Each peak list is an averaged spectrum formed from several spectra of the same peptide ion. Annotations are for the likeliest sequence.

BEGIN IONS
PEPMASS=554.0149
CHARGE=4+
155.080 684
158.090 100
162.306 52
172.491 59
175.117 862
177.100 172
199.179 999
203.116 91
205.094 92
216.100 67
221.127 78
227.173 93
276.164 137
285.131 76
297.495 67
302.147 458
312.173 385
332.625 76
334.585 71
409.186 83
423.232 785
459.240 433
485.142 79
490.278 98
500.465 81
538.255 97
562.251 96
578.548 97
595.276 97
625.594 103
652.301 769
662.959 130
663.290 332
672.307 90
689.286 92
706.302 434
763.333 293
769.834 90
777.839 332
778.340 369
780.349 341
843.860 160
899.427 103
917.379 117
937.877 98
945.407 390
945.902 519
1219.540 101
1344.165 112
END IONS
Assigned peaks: 175.117 [y1 +R], 276.164 [y2 +T], 423.232 [y3 +F], 538.255 [y4 +D], 595.276 [y5 +G], 652.301 [y6 +G], 780.349 [y7 +Q], 158.090 [y1-NH3], 203.116 [y3-H2O^2], 763.333 [y7-NH3], 302.147 [int(PGF)]
Interpretation: SSFHRIIPGFMC(+57.02)QGGDFTR (0.90)
PTMs: carbamidomethylation on C12 | Calculated mass: 2212.0306 Da | Explained intensity: 35% | Backbone bonds with an ion: 7 of 18

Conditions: The biological material was derived from Mus musculus. Ions fragmented via HCD.